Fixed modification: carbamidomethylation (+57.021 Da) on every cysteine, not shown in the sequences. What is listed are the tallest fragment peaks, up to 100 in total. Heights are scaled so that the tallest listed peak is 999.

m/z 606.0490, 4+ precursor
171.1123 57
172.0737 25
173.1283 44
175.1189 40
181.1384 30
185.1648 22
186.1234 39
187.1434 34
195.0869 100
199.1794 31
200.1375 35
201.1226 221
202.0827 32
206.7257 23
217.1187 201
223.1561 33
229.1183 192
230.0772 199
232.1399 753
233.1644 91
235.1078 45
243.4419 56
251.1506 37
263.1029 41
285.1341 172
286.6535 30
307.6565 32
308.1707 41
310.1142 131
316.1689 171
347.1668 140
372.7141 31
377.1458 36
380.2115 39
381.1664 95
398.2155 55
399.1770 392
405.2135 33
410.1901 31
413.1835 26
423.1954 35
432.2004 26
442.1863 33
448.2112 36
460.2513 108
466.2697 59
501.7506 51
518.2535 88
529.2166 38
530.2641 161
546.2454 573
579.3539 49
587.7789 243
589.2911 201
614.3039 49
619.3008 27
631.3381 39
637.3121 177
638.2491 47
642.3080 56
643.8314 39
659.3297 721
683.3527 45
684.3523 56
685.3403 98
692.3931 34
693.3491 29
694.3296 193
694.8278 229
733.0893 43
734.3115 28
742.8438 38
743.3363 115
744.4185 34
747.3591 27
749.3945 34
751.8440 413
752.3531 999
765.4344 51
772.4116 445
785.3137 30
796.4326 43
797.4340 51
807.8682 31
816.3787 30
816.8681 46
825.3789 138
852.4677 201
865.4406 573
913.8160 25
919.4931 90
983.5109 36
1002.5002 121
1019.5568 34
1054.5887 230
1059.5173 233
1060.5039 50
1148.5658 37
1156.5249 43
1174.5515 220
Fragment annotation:
- 175.1189: y1+ +R
- 232.1399: y2+ +G
- 347.1668: y3+ +D
- 460.2513: y4+ +L
- 589.2911: y5+ +E
- 752.3531: y6+ +Y
- 865.4406: y7+ +L
- 1002.5002: y8+ +H
- 501.7506: y8++
- 1059.5173: y9+ +G
- 530.2641: y9++
- 1174.5515: y10+ +D
- 587.7789: y10++
- 637.3121: y11++ +V
- 694.8278: y12++ +N(deam)
- 751.8440: y13++ +N
- 825.3789: y14++ +F
- 399.1770: b3+ +NFH
- 546.2454: b4+ +F
- 659.3297: b5+ +I
- 772.4116: b6+ +L
- 919.4931: b7+ +F
- 1148.5658: b9+ +NN(deam)
- 1156.5249: y10-H2O+
- 742.8438: y13-H2O++
- 743.3363: y13-NH3++
- 816.3787: y14-H2O++
- 816.8681: y14-NH3++
- 381.1664: b3-H2O+
- 529.2166: b4-NH3+
- 642.3080: b5-NH3+
- 518.2535: a4+
- 631.3381: a5+
- 744.4185: a6+
- 195.0869: GH internal
- 201.1226: LD-CO internal
- 202.0827: NN(deam)-CO internal
- 223.1561: HL-CO internal
- 229.1183: LD internal
- 230.0772: NN(deam) internal
- 251.1506: HL internal
- 285.1341: FH internal
- 308.1707: GHL internal
- 310.1142: DGH internal
- 377.1458: FNN(deam) internal
- 398.2155: HFI internal
- 423.1954: DGHL internal
- 432.2004: FHF internal
ID: NFHFILFNN(deam)VDGHLYELDGR [weak, 60%]; NFHFILFN(deam)NVDGHLYELDGR [weak, 40%]
Precursor neutral mass: 2420.167 Da

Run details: In terms of species, the sample is from Homo sapiens. The sample: strain: HCA2-hTert; material: primary fibroblasts; genotype: ATG7 knockout; treatment: heavy SILAC labeling (13C6 Arg, 13C6 Lys); time: 6 days of labeling; medium: SILAC MEM with 15% dialyzed FBS; setting: confluent quiescent culture. The peptide ions were fragmented by HCD.